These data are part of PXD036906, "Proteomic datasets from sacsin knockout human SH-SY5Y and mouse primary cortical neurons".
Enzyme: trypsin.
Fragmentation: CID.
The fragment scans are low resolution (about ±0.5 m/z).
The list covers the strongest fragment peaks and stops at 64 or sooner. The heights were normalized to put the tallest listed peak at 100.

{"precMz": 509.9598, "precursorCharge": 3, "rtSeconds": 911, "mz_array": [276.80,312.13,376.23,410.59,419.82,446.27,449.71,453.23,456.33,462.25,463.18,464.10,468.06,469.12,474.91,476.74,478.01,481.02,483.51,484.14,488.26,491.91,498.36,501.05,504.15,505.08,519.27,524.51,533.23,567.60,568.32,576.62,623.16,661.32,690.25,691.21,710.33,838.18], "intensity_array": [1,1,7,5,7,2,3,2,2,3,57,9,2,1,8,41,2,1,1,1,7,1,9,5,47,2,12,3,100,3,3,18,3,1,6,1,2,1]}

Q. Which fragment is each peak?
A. {"376.23": "y1 +K(tmt)", "463.18": "y2 +S", "690.25": "y4 +NI", "623.16": "b4", "419.82": "b6^2+ +SQ", "476.74": "b7^2+ +N", "533.23": "b8^2+ +I", "576.62": "b9^2+ +S", "410.59": "b6-H2O^2+", "504.15": "parent-H2O^3+", "464.10": "y2 isotope", "691.21": "y4 isotope"}

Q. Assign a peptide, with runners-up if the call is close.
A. (tmt)-HNAASQNISK(tmt), probability 99%

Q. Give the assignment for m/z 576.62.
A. The annotation at m/z 576.62 is b9^2+, which stands for the first 9 residues (HNAASQNIS), charge 2+.

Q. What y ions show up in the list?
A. y1, y2 and y4.